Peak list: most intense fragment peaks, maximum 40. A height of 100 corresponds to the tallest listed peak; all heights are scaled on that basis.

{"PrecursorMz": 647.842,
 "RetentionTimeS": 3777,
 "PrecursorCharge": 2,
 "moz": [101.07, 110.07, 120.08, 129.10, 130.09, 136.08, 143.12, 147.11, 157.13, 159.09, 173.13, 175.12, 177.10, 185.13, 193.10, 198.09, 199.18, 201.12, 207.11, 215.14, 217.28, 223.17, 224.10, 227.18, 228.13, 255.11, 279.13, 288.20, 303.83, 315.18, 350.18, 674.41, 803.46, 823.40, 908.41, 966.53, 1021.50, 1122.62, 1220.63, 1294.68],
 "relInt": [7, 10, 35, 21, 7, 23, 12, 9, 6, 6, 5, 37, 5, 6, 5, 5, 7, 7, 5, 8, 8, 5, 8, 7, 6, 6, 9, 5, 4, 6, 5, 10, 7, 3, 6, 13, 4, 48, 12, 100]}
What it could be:
- [Carbamidomethyl]-DRYEISSLVR | low, 50%
- D[Carbamidomethyl]RYEISSLVR | very low, 20%
- anything else | very low, 30%
Peak assignments (best match):
136.08,imm. Y
175.12,y1
674.41,y6
803.46,y7
908.41,b7
966.53,y8
1021.50,b8
1122.62,y9
1294.68,parent

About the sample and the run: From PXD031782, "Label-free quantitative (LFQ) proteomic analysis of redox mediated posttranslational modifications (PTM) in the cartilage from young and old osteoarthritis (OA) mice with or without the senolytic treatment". The sample material stems from Mus musculus. Sample details: strain: C57BL/6; material: knee joint cartilage; health: osteoarthritis (anterior cruciate ligament transection). Digestion protease: trypsin. Data were collected on Q Exactive HF.